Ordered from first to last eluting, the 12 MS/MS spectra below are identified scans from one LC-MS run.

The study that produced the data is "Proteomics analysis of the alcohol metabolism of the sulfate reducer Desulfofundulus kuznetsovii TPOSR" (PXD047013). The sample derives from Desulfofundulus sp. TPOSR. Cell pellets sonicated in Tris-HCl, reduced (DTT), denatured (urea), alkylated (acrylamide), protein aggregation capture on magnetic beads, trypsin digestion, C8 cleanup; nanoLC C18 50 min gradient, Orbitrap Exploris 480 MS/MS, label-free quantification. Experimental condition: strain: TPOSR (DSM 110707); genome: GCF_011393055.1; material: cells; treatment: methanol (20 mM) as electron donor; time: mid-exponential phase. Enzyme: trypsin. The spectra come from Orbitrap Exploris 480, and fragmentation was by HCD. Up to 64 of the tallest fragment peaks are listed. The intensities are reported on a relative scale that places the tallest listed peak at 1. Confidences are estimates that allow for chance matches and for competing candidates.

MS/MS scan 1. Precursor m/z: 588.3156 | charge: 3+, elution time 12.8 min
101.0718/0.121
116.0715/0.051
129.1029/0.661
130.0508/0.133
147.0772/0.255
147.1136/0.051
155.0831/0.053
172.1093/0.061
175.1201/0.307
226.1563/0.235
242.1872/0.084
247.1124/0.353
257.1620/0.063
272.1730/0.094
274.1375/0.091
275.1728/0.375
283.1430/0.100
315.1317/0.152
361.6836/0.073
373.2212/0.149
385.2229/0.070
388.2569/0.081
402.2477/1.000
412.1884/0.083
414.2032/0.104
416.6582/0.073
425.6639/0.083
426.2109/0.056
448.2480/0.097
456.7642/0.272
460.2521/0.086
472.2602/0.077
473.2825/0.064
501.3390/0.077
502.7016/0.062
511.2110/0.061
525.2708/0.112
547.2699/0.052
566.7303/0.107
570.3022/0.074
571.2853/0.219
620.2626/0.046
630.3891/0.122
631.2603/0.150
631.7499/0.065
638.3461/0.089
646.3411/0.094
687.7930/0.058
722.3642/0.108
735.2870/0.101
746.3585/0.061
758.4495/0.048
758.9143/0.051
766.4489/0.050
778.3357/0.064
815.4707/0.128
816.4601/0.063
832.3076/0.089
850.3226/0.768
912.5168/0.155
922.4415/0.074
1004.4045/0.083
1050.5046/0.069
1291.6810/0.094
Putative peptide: LRHEADEAQKIPKPM
ID confidence: very likely
PTMs: none | Elemental formula: C76H127N23O23S | Matched intensity: 19% | Precursor neutral mass: 1761.925 Da
Peak annotations: 247.1124 -> y2, 472.2602 -> y4, 912.5168 -> y8, 456.7642 -> y8(2+), 722.3642 -> b6, 361.6836 -> b6(2+), 426.2109 -> b7(2+), 922.4415 -> b8, 1050.5046 -> b9, 1291.6810 -> b11, 646.3411 -> b11(2+), 758.9143 -> b13(2+), 570.3022 -> y10-NH3(2+), 101.0718 -> immonium Q

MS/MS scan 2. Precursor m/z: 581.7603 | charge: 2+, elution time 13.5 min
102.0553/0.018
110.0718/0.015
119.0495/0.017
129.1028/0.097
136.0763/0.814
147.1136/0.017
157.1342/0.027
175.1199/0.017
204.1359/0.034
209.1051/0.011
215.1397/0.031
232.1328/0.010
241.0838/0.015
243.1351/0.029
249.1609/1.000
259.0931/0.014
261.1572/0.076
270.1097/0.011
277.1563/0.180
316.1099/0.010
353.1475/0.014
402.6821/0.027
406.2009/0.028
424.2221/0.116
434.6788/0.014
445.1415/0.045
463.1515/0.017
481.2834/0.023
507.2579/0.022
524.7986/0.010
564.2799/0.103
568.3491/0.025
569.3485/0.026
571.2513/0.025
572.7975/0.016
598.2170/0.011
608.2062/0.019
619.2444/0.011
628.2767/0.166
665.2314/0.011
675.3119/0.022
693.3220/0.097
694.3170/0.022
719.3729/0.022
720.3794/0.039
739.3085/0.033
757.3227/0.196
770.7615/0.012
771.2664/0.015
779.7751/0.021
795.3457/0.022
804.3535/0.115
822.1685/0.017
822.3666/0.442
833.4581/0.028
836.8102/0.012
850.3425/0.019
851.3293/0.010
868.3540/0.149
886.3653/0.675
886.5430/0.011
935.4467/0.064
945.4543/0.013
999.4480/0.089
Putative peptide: YIEEGM(+15.99)YGGK
ID confidence: near certain
PTMs: oxidation on M6 | Elemental formula: C51H75N11O18S | Matched intensity: 86% | Precursor neutral mass: 1161.506 Da
Peak annotations: 147.1136 -> y1, 204.1359 -> y2, 261.1572 -> y3, 424.2221 -> y4, 571.2513 -> y5, 628.2767 -> y6, 757.3227 -> y7, 886.3653 -> y8, 999.4480 -> y9, 277.1563 -> b2, 406.2009 -> b3, 739.3085 -> b6, 129.1028 -> y1-H2O, 507.2579 -> y5-CH4SO, 564.2799 -> y6-CH4SO, 693.3220 -> y7-CH4SO, 822.3666 -> y8-CH4SO, 868.3540 -> y8-H2O, 434.6788 -> y8-H2O(2+), 935.4467 -> y9-CH4SO, 249.1609 -> a2, 215.1397 -> int. IE-CO, 241.0838 -> int. EE-H2O, 243.1351 -> int. IE, 259.0931 -> int. EE, 463.1515 -> int. EEGM(+15.99), 102.0553 -> immonium E, 136.0763 -> immonium Y

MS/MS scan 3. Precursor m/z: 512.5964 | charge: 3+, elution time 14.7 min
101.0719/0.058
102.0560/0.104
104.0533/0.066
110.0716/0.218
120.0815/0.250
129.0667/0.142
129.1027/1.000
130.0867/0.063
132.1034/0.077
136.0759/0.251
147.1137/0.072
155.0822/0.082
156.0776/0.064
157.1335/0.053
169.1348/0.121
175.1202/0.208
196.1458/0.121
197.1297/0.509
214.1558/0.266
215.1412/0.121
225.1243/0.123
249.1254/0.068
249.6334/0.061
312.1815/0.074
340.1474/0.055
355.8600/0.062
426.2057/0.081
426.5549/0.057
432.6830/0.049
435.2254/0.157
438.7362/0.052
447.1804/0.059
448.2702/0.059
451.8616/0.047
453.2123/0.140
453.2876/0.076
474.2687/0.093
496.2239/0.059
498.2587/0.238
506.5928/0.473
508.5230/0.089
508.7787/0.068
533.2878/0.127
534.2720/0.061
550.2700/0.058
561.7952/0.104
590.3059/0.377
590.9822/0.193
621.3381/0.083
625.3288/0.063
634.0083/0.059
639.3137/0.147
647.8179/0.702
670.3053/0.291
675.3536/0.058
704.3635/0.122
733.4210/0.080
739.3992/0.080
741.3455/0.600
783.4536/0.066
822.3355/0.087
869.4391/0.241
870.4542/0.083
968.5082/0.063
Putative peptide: QIDGGPVKAGDWHR
ID confidence: near certain
PTMs: none | Elemental formula: C67H102N22O20 | Matched intensity: 59% | Precursor neutral mass: 1534.767 Da
Peak annotations: 175.1202 -> y1, 312.1815 -> y2, 498.2587 -> y3, 249.6334 -> y3(2+), 670.3053 -> y5, 741.3455 -> y6, 869.4391 -> y7, 435.2254 -> y7(2+), 968.5082 -> y8, 533.2878 -> y9(2+), 561.7952 -> y10(2+), 590.3059 -> y11(2+), 647.8179 -> y12(2+), 704.3635 -> y13(2+), 639.3137 -> y12-NH3(2+), 225.1243 -> b2-NH3, 340.1474 -> b3-NH3, 453.2123 -> b5-H2O, 550.2700 -> b6-H2O, 101.0719 -> a1, 214.1558 -> a2, 506.5928 -> precursor-H2O(3+), 129.0667 -> int. AG, 155.0822 -> int. GP, 169.1348 -> int. PV-CO, 197.1297 -> int. PV, 110.0716 -> immonium H

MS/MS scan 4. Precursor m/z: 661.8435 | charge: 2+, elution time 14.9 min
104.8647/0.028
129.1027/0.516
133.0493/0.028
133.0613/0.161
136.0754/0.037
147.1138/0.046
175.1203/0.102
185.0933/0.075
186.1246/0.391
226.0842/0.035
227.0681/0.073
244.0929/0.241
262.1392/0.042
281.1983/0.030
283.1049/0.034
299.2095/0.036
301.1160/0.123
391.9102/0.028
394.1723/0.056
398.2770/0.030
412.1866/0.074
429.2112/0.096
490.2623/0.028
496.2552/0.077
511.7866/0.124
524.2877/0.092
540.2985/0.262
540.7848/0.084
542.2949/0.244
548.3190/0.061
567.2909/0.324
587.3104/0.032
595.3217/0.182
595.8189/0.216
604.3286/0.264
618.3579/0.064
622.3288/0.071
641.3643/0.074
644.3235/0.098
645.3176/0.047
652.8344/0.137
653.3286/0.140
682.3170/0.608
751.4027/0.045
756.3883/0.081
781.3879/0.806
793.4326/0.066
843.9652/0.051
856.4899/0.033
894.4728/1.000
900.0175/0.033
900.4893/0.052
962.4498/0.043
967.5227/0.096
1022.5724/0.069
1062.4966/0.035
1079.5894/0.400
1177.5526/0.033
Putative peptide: DQGKLVDATYGR
ID confidence: near certain
PTMs: none | Elemental formula: C56H91N17O20 | Matched intensity: 76% | Precursor neutral mass: 1321.672 Da
Peak annotations: 175.1203 -> y1, 496.2552 -> y4, 567.2909 -> y5, 682.3170 -> y6, 781.3879 -> y7, 894.4728 -> y8, 1022.5724 -> y9, 511.7866 -> y9(2+), 1079.5894 -> y10, 540.2985 -> y10(2+), 604.3286 -> y11(2+), 244.0929 -> b2, 301.1160 -> b3, 429.2112 -> b4, 542.2949 -> b5, 641.3643 -> b6, 756.3883 -> b7, 595.3217 -> y11-H2O(2+), 595.8189 -> y11-NH3(2+), 226.0842 -> b2-H2O, 227.0681 -> b2-NH3, 283.1049 -> b3-H2O, 412.1866 -> b4-NH3, 524.2877 -> b5-H2O, 652.8344 -> precursor-H2O(2+), 653.3286 -> precursor-NH3(2+), 186.1246 -> int. GK, 299.2095 -> int. GKL, 398.2770 -> int. GKLV, 136.0754 -> immonium Y

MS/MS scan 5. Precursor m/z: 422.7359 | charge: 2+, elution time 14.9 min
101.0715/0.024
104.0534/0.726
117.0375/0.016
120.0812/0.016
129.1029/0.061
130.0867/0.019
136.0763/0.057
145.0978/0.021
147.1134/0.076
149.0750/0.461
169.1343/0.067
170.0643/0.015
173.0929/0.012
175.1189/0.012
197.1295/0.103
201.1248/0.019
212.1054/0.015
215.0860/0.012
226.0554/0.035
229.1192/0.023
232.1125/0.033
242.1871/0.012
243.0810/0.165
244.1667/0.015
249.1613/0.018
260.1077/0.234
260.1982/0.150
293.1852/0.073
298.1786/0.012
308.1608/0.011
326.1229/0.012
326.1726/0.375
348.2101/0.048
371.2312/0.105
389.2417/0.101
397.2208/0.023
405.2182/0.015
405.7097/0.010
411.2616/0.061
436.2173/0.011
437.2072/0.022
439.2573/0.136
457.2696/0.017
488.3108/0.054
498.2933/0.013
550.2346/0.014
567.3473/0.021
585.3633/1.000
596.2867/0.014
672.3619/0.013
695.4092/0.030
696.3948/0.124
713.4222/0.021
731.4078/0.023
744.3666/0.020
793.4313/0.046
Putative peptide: MQPVEIK
ID confidence: near certain
PTMs: none | Elemental formula: C37H65N9O11S | Matched intensity: 79% | Precursor neutral mass: 843.457 Da
Peak annotations: 147.1134 -> y1, 260.1982 -> y2, 389.2417 -> y3, 488.3108 -> y4, 585.3633 -> y5, 293.1852 -> y5(2+), 713.4222 -> y6, 260.1077 -> b2, 129.1029 -> y1-H2O, 130.0867 -> y1-NH3, 242.1871 -> y2-H2O, 371.2312 -> y3-H2O, 567.3473 -> y5-H2O, 695.4092 -> y6-H2O, 696.3948 -> y6-NH3, 348.2101 -> y6-H2O(2+), 243.0810 -> b2-NH3, 232.1125 -> a2, 169.1343 -> int. PV-CO, 197.1295 -> int. PV, 201.1248 -> int. VE-CO, 229.1192 -> int. VE, 308.1608 -> int. PVE-H2O, 326.1726 -> int. PVE, 439.2573 -> int. PVEI, 101.0715 -> immonium Q, 104.0534 -> immonium M

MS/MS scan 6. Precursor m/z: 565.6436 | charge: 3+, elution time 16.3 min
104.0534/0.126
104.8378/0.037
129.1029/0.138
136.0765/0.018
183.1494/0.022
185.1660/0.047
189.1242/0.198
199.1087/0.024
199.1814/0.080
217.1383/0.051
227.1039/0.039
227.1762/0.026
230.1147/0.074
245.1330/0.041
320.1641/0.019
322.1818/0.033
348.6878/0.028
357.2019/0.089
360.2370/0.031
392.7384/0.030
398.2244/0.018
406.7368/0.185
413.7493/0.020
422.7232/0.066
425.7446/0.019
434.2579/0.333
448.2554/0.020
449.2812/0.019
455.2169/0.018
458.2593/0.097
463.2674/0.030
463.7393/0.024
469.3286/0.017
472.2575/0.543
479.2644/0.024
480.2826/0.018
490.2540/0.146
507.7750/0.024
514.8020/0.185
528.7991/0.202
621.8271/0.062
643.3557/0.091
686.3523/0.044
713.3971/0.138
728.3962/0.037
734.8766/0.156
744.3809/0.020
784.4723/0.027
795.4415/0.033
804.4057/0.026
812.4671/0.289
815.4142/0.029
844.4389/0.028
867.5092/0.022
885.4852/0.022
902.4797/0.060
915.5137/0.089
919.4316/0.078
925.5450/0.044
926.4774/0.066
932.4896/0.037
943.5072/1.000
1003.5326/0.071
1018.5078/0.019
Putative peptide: LLPELDEGGKPADGKR
ID confidence: very likely
PTMs: none | Elemental formula: C73H123N21O25 | Matched intensity: 13% | Precursor neutral mass: 1693.909 Da
Peak annotations: 360.2370 -> y3, 643.3557 -> y6, 322.1818 -> y6(2+), 885.4852 -> y9, 507.7750 -> y10(2+), 621.8271 -> y12(2+), 686.3523 -> y13(2+), 734.8766 -> y14(2+), 490.2540 -> y14(3+), 227.1762 -> b2, 199.1814 -> a2
Likely co-fragmented peptide: KAIREDVMIG [z=2] - 189.1242 -> y2, 320.1641 -> y3, 469.3286 -> b4, 713.3971 -> b6, 812.4671 -> b7, 932.4896 -> y8, 943.5072 -> b8, 1003.5326 -> y9

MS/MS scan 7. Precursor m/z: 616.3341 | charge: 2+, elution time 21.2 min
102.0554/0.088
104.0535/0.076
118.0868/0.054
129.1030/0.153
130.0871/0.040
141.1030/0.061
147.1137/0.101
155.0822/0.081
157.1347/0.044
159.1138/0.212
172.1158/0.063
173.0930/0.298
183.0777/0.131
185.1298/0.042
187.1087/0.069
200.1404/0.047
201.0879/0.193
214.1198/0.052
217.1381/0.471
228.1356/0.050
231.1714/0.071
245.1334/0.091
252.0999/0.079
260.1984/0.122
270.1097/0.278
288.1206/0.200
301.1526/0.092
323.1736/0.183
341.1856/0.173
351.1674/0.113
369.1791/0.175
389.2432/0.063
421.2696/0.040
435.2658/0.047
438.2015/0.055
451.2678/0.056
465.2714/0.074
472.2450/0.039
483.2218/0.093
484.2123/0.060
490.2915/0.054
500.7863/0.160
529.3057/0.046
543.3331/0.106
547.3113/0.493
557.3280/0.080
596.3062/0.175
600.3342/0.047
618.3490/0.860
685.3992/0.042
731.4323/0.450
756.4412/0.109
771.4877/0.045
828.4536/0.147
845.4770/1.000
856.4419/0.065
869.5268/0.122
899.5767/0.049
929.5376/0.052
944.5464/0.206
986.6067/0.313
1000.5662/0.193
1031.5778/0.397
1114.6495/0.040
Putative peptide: EASVNLAGTELK
ID confidence: near certain
PTMs: none | Elemental formula: C52H90N14O20 | Matched intensity: 66% | Precursor neutral mass: 1230.654 Da
Peak annotations: 147.1137 -> y1, 260.1984 -> y2, 389.2432 -> y3, 490.2915 -> y4, 547.3113 -> y5, 618.3490 -> y6, 731.4323 -> y7, 845.4770 -> y8, 944.5464 -> y9, 1031.5778 -> y10, 201.0879 -> b2, 288.1206 -> b3, 129.1030 -> y1-H2O, 130.0871 -> y1-NH3, 529.3057 -> y5-H2O, 600.3342 -> y6-H2O, 828.4536 -> y8-NH3, 183.0777 -> b2-H2O, 270.1097 -> b3-H2O, 369.1791 -> b4-H2O, 483.2218 -> b5-H2O, 596.3062 -> b6-H2O, 102.0554 -> a1, 173.0930 -> a2, 157.1347 -> int. LA-CO, 159.1138 -> int. SV-CO, 185.1298 -> int. LA, 187.1087 -> int. SV, 200.1404 -> int. NL-CO, 214.1198 -> int. VN, 228.1356 -> int. NL, 301.1526 -> int. SVN

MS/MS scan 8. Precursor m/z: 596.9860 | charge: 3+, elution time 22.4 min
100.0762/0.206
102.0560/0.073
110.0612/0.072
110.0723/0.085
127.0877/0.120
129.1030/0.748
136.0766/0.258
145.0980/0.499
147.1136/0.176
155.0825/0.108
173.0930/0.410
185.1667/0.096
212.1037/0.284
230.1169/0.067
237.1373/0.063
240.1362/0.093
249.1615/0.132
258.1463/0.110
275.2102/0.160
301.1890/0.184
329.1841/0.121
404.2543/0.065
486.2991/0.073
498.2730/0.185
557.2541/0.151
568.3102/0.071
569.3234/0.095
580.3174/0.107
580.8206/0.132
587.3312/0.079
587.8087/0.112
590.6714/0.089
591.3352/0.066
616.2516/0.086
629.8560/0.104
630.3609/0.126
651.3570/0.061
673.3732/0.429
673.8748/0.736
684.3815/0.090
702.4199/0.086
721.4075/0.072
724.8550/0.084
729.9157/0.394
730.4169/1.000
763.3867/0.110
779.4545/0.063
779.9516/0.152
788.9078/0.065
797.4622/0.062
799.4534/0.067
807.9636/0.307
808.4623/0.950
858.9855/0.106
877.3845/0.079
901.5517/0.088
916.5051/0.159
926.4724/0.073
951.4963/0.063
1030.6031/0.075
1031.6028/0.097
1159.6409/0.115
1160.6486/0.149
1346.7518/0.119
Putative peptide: VIKPPAGEAYAEIESSK
ID confidence: very likely
PTMs: none | Elemental formula: C80H129N19O27 | Matched intensity: 14% | Precursor neutral mass: 1787.936 Da
Peak annotations: 147.1136 -> y1, 763.3867 -> y7, 724.8550 -> y14(2+), 788.9078 -> y15(2+), 129.1030 -> y1-H2O, 185.1667 -> a2, 102.0560 -> immonium E, 136.0766 -> immonium Y

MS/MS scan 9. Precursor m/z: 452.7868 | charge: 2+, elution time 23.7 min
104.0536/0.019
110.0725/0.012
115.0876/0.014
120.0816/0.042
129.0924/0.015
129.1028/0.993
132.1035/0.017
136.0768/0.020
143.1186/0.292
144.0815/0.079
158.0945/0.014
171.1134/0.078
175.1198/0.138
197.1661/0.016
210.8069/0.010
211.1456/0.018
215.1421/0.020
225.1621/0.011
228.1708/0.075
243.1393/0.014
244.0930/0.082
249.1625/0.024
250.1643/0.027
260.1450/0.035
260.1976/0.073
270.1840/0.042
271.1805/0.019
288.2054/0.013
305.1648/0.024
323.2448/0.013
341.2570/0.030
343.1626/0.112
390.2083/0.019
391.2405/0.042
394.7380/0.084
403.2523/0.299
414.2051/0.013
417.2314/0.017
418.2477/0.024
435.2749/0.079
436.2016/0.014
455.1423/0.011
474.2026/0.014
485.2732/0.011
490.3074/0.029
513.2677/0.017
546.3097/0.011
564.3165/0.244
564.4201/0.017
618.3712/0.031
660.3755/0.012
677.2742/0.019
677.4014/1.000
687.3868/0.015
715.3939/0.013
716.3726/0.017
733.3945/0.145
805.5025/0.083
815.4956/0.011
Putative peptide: VKLEFLR
ID confidence: near certain
PTMs: none | Elemental formula: C43H73N11O10 | Matched intensity: 47% | Precursor neutral mass: 903.559 Da
Peak annotations: 175.1198 -> y1, 288.2054 -> y2, 435.2749 -> y3, 564.3165 -> y4, 677.4014 -> y5, 805.5025 -> y6, 403.2523 -> y6(2+), 228.1708 -> b2, 341.2570 -> b3, 158.0945 -> y1-NH3, 271.1805 -> y2-NH3, 418.2477 -> y3-NH3, 546.3097 -> y4-H2O, 660.3755 -> y5-NH3, 394.7380 -> y6-NH3(2+), 211.1456 -> b2-NH3, 323.2448 -> b3-H2O, 120.0816 -> immonium F

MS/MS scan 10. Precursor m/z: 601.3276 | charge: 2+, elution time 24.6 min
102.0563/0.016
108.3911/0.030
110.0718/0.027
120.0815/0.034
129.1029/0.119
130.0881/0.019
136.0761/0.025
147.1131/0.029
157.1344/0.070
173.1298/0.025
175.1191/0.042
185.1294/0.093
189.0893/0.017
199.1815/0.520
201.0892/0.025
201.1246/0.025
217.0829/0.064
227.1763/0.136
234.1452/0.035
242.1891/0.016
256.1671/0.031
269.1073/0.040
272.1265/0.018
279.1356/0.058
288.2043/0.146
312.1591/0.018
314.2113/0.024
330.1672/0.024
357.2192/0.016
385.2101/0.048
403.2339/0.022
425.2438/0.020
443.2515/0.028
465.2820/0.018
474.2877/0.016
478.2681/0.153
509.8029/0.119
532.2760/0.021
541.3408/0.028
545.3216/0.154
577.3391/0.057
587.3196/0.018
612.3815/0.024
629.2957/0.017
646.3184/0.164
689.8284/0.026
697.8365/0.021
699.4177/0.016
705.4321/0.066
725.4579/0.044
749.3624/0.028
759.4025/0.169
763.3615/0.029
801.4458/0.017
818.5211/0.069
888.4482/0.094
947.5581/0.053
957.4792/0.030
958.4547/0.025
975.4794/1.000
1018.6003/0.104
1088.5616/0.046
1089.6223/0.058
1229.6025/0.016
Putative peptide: LISEINEDLR
ID confidence: near certain
PTMs: none | Elemental formula: C51H88N14O19 | Matched intensity: 58% | Precursor neutral mass: 1200.641 Da
Peak annotations: 175.1191 -> y1, 288.2043 -> y2, 403.2339 -> y3, 532.2760 -> y4, 646.3184 -> y5, 759.4025 -> y6, 888.4482 -> y7, 975.4794 -> y8, 1088.5616 -> y9, 227.1763 -> b2, 314.2113 -> b3, 443.2515 -> b4, 629.2957 -> y5-NH3, 958.4547 -> y8-NH3, 425.2438 -> b4-H2O, 199.1815 -> a2, 173.1298 -> int. IS-CO, 189.0893 -> int. SE-CO, 201.1246 -> int. IS, 217.0829 -> int. SE, 312.1591 -> int. ISE-H2O, 330.1672 -> int. ISE, 102.0563 -> immonium E

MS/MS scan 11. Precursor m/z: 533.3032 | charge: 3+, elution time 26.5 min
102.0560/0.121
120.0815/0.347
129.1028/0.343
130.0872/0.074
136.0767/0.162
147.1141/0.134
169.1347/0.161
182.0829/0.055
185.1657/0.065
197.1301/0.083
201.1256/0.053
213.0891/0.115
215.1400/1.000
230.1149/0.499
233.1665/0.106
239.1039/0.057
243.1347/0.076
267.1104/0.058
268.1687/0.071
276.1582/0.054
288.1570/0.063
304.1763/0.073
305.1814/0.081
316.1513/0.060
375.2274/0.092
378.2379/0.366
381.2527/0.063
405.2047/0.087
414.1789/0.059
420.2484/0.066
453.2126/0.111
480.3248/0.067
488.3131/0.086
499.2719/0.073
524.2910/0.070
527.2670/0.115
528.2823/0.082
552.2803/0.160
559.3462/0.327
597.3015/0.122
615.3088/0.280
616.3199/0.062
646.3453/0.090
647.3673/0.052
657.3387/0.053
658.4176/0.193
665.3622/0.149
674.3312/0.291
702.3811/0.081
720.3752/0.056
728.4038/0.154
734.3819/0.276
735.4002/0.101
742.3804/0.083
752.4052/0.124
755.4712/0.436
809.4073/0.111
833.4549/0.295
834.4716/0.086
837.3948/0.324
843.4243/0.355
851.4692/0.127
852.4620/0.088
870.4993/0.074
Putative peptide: KVNGESLDPVALVEK
ID confidence: near certain
PTMs: none | Elemental formula: C70H120N18O24 | Matched intensity: 37% | Precursor neutral mass: 1596.888 Da
Peak annotations: 147.1141 -> y1, 276.1582 -> y2, 375.2274 -> y3, 488.3131 -> y4, 559.3462 -> y5, 658.4176 -> y6, 755.4712 -> y7, 378.2379 -> y7(2+), 870.4993 -> y8, 735.4002 -> y14(2+), 528.2823 -> b5, 615.3088 -> b6, 728.4038 -> b7, 843.4243 -> b8, 129.1028 -> y1-H2O, 130.0872 -> y1-NH3, 597.3015 -> b6-H2O, 268.1687 -> int. PVA, 316.1513 -> int. SLD, 381.2527 -> int. PVAL, 480.3248 -> int. PVALV, 102.0560 -> immonium E

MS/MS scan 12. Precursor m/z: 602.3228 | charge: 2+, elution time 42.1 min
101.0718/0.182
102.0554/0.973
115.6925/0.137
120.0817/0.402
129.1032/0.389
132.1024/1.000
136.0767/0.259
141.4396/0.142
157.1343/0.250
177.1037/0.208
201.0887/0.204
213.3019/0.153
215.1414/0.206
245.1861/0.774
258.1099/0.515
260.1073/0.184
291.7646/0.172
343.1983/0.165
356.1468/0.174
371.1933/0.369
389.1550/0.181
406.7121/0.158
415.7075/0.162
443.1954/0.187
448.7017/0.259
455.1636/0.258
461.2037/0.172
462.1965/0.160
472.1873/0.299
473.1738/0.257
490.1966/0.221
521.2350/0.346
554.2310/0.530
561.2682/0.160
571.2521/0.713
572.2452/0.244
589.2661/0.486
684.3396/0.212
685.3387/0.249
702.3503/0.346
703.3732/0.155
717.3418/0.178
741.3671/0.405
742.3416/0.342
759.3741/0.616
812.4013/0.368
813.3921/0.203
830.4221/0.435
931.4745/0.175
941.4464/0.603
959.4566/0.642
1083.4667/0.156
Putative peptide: QMETVLGAEII
ID confidence: near certain
PTMs: none | Elemental formula: C52H90N12O18S | Matched intensity: 65% | Precursor neutral mass: 1202.631 Da
Peak annotations: 132.1024 -> y1, 245.1861 -> y2, 260.1073 -> b2, 389.1550 -> b3, 490.1966 -> b4, 589.2661 -> b5, 702.3503 -> b6, 759.3741 -> b7, 830.4221 -> b8, 959.4566 -> b9, 472.1873 -> b4-H2O, 473.1738 -> b4-NH3, 571.2521 -> b5-H2O, 572.2452 -> b5-NH3, 684.3396 -> b6-H2O, 741.3671 -> b7-H2O, 742.3416 -> b7-NH3, 812.4013 -> b8-H2O, 813.3921 -> b8-NH3, 941.4464 -> b9-H2O, 101.0718 -> a1, 561.2682 -> a5, 201.0887 -> int. AE, 258.1099 -> int. GAE, 371.1933 -> int. LGAE, 102.0554 -> immonium E